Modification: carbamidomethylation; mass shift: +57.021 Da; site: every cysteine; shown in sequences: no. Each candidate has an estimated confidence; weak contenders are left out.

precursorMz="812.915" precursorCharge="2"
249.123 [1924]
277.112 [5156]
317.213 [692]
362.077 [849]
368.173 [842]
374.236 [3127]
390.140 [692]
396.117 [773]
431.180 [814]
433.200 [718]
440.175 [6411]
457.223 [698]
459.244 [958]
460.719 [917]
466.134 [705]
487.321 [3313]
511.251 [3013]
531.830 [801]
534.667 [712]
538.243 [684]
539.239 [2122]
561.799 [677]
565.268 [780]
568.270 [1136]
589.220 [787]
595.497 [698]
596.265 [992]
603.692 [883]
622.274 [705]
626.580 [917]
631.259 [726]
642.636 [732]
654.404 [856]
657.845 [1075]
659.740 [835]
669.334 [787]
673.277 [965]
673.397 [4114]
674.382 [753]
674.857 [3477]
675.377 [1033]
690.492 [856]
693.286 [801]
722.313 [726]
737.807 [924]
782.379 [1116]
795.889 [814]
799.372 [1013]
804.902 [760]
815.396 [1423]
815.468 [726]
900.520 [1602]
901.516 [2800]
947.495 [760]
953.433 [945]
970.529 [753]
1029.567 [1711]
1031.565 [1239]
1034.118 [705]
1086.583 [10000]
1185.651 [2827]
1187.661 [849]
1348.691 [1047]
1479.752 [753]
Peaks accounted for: 317.213 -> y3, 374.236 -> y4, 487.321 -> y5, 673.397 -> y6, 900.520 -> y8, 1029.567 -> y9, 1086.583 -> y10, 1185.651 -> y11, 674.857 -> y12++, 277.112 -> b2, 440.175 -> b3, 539.239 -> b4, 596.265 -> b5, 249.123 -> a2, 511.251 -> a4, 568.270 -> a5
Putative peptide: FEYVGENIWLGGIK
Posterior probability: 0.99
Mods: none | Theoretical neutral mass: 1623.8297 Da | Bonds covered: 9 of 13 | Observed mass: 1623.815 Da | Cleavage: one end was not made by the enzyme

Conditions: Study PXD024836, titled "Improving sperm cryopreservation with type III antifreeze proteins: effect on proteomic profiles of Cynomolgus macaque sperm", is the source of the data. Sample details: organism: Macaca fascicularis; material: sperm. enzyme=trypsin. Instrument for these spectra: timsTOF Pro.